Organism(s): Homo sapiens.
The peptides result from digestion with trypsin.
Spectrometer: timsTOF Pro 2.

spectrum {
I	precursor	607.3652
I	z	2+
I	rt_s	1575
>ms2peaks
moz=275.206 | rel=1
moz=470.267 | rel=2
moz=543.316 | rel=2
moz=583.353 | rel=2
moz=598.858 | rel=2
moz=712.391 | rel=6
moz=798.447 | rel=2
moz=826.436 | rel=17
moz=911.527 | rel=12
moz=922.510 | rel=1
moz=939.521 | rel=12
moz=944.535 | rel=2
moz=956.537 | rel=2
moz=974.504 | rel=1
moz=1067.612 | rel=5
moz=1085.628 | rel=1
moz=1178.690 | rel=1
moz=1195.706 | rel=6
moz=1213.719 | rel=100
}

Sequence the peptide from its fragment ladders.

The precursor m/z of 607.3652 at charge 2+ translates to a neutral mass of 1212.716 Da.

Start at 1.007 (a proton) and follow the b series from the N-terminus:
b? 470.267: +469.260 = a gap, not read here
b? 583.353: +113.086 = L/I
b? 712.391: +129.038 = E
b? 826.436: +114.045 = N
b? 939.521: +113.085 = L/I
b? 1067.612: +128.091 = K
Taking water and the last b ion from MH+ leaves 128.10 = K

Result: (469.260 Da)LENLKK, incomplete where a mass is shown. I and L are not distinguished.

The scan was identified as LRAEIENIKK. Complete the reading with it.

469.260: LRAE, 469.265 by calculation
Total: 1212.719 Da calculated, 1212.716 Da from the precursor.

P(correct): 0.99
Assigned peaks: 275.21 y2; 944.54 y8; 470.27 b4; 583.35 b5; 712.39 b6; 826.44 b7; 939.52 b8; 1067.61 b9; 798.45 a7; 911.53 a8; 1213.72 precursor